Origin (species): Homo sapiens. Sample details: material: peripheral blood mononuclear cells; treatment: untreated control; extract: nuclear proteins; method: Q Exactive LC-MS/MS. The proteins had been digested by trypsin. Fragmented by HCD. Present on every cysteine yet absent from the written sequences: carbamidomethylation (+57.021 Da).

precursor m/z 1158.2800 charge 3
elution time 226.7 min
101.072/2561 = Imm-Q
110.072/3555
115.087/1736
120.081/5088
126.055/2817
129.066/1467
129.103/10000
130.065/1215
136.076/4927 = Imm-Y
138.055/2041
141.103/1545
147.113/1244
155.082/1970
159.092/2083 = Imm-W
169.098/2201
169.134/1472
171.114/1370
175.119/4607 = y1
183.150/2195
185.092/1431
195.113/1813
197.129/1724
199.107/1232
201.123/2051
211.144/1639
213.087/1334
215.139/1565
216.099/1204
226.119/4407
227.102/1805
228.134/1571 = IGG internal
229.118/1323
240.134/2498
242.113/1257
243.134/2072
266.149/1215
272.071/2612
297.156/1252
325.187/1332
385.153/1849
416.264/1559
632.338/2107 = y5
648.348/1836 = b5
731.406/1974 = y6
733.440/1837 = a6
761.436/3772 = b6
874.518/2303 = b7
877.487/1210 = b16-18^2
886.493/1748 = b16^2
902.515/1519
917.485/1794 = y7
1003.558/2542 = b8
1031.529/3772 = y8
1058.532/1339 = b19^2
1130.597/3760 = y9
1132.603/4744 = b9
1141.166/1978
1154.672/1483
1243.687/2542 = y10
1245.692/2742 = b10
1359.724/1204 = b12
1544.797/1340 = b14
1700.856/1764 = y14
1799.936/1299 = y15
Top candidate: RYTLNILEEIGGGQKVNDDIIVNWVNETLR at M+1 (0.90)
Calculated mass: 3470.8158 Da; Bond coverage: 18 of 29; From protein: Plastin-2 (LCP1, P13796); Protein positions: 501-530; Observed mass: 3471.818 Da (M+1 peak); Order taken from the database: R1-N5, G13-Q14, N17-D19, N26-L29